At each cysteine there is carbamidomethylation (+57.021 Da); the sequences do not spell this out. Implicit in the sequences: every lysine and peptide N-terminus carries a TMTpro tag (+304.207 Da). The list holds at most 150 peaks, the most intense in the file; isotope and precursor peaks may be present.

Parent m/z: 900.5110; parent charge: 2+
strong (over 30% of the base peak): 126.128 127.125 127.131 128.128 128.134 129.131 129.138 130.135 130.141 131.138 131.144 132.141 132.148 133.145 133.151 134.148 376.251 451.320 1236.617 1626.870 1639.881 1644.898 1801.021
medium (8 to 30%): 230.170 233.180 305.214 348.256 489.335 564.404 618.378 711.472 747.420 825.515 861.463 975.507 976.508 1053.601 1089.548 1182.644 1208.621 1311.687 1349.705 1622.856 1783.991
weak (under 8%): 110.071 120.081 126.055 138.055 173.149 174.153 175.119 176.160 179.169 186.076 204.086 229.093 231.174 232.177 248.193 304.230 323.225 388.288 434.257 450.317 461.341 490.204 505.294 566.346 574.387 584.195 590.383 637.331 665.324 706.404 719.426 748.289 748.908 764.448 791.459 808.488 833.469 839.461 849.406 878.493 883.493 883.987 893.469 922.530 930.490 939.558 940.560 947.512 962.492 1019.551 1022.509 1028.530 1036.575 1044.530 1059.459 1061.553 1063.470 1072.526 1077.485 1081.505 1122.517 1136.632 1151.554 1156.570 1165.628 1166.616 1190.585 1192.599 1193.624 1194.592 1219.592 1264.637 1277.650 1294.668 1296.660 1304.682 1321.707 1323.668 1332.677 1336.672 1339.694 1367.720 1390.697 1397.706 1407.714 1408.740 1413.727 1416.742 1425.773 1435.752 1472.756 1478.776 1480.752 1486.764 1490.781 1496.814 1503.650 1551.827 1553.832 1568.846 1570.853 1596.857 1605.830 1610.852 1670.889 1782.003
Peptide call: AIEENNNFIK
P(correct): 99%
Could also be: nothing close
PTMs: only the fixed ones
Calculated monoisotopic mass: 1799.0074 Da
Mass error: +0.0 ppm
Explained intensity: 75%
Backbone bonds with an ion: 9 of 9
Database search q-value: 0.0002
Taxon: Rattus norvegicus
Order not fixed by the main ion series: none
Marked peaks: Imm-F (120.081); tag reporter (126.128); tag reporter (127.125); tag reporter (127.131); tag reporter (128.128); tag reporter (128.134); tag reporter (129.131); tag reporter (129.138); tag reporter (130.135); tag reporter (130.141); tag reporter (131.138); tag reporter (131.144); tag reporter (132.141); tag reporter (132.148); tag reporter (133.145); tag reporter (133.151); tag reporter (134.148); internal NN (229.093); cleaved tag (305.214); a1 (348.256); b1 (376.251); y1 (451.320); a2 (461.341); b2 (489.335); internal NNNF (490.204); y2 (564.404); a3 (590.383); b3 (618.378); y3 (711.472); a4 (719.426); b4 (747.420); y4-NH3 (808.488); y4 (825.515); a5 (833.469); b5 (861.463); y5-NH3 (922.530); y5 (939.558); y5 iso1 (940.560); a6 (947.512); b6 (975.507); b6 iso1 (976.508); y6-NH3 (1036.575); y6 (1053.601); a7 (1061.553); b7-NH3 (1072.526); b7 (1089.548); y7 (1182.644); a8 (1208.621); b8-NH3 (1219.592); b8 (1236.617); y8-NH3 (1294.668); y8 (1311.687); a9 (1321.707); b9-NH3 (1332.677); b9 (1349.705)

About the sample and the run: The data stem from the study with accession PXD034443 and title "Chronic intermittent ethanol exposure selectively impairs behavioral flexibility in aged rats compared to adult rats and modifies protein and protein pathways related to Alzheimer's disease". Taxonomy: Rattus norvegicus. Sample conditions: material: hippocampus; time: young adult (8 weeks old at start); tmt mix: ethanol gavage and water gavage rats; fraction: 23. For digestion, trypsin was used. Measurements were performed with Q Exactive HF as the instrument.